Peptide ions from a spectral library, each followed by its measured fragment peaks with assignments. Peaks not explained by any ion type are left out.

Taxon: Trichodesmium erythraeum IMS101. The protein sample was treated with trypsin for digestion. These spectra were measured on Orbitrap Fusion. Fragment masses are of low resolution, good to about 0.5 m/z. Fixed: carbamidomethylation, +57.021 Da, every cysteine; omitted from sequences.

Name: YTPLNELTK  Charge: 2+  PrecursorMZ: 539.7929
147.11 13 y1
237.13 55 a2
248.16 18 y2
265.05 17 b2
361.23 13 y3
407.71 62 y7^2
490.28 13 y4
604.27 43 y5
605.34 14 y5 isotope
717.31 62 y6
814.42 100 y7
815.46 39 y7 isotope
Certainty: 99%